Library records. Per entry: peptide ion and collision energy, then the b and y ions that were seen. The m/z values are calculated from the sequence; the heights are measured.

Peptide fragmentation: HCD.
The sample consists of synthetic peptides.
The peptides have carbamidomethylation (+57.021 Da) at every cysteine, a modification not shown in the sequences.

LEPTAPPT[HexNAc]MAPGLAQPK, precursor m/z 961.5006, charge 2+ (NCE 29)
BEGIN PEAKS
243.134, 21 <b2+>
244.166, 27 <y2+>
340.187, 7 <b3+>
372.224, 2 <y3+>
441.234, 5 <b4+>
443.261, 2 <y4+>
512.271, 68 <b5+>
609.324, 6 <b6+>
705.869, 100 <y12++>
706.377, 84 <b7+>
710.420, 32 <y7+>
781.457, 15 <y8+>
840.437, 15 <y15++>
912.497, 5 <y9+>
1010.504, 2 <b8+>
1313.677, 7 <y11+>
1410.730, 72 <y12+>
END PEAKS

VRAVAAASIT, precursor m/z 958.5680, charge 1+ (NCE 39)
BEGIN PEAKS
256.177, 100 <b2+>
320.182, 9 <y3+>
327.214, 57 <b3+>
426.282, 39 <b4+>
497.319, 39 <b5+>
568.357, 48 <b6+>
639.394, 26 <b7+>
726.426, 65 <b8+>
839.510, 26 <b9+>
859.500, 9 <y9+>
END PEAKS

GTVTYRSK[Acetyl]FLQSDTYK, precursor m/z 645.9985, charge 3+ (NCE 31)
BEGIN PEAKS
147.113, 10 <y1+>
159.076, 7 <b2+>
258.145, 8 <b3+>
310.176, 7 <y2+>
359.193, 1 <b4+>
411.224, 7 <y3+>
526.251, 1 <y4+>
613.283, 14 <y5+>
678.357, 5 <b6+>
707.870, 6 <y11++>
741.341, 14 <y6+>
789.402, 37 <y12++>
839.925, 100 <y13++>
854.425, 9 <y7+>
889.460, 44 <y14++>
935.495, 5 <b8+>
1001.494, 10 <y8+>
1082.563, 3 <b9+>
1258.631, 2 <y10+>
END PEAKS

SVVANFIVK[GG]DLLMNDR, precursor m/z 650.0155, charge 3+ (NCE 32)
BEGIN PEAKS
175.119, 22 <y1+>
187.108, 100 <b2+>
286.176, 29 <b3+>
290.146, 11 <y2+>
357.213, 5 <b4+>
471.256, 13 <b5+>
535.229, 99 <y4+>
559.785, 25 <y8++>
609.319, 34 <y9++>
618.325, 10 <b6+>
648.313, 99 <y5+>
665.861, 17 <y10++>
731.409, 5 <b7+>
739.395, 21 <y11++>
761.397, 41 <y6+>
796.417, 11 <y12++>
830.477, 3 <b8+>
831.935, 11 <y13++>
876.424, 96 <y7+>
881.469, 17 <y14++>
1118.562, 86 <y8+>
1187.642, 4 <b10+>
1217.631, 88 <y9+>
1330.715, 31 <y10+>
1477.783, 7 <y11+>
END PEAKS